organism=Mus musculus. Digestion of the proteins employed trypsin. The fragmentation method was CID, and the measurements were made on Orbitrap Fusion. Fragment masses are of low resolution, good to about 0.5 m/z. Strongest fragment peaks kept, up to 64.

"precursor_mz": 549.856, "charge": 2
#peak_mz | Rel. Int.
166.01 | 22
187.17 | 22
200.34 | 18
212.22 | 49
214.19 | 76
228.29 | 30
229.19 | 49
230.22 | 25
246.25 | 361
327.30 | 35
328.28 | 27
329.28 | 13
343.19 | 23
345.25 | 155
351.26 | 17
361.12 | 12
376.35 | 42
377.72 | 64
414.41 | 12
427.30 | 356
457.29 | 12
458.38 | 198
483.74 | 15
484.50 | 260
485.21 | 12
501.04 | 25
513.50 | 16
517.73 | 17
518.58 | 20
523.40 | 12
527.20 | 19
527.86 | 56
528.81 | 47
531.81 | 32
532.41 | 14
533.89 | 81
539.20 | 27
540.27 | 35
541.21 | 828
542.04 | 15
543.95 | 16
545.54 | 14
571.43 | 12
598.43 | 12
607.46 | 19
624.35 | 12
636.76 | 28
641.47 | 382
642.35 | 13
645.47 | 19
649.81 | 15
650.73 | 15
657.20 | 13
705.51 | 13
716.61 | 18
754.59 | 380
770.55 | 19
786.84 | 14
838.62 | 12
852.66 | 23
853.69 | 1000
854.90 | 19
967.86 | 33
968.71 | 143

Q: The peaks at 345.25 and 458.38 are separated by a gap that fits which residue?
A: The match is leucine or isoleucine (L/I): gap 113.13, residue mass 113.08.

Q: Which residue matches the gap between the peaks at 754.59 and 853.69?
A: The spacing comes out at 99.10. That corresponds to valine (V), residue mass 99.07.

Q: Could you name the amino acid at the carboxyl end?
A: Residue: leucine or isoleucine (L/I).

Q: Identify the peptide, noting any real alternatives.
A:
1. [TMT6plex]-VQAILVNI [99%]

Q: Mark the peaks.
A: {"228.29": "y(2)-H2O", "229.19": "y(2)-NH3", "246.25": "y(2)", "327.30": "y(3)-H2O", "345.25": "y(3)", "458.38": "y(4)", "541.21": "precursor-H2O++", "641.47": "b(4)", "642.35": "b(4) 13C", "754.59": "b(5)", "853.69": "b(6)"}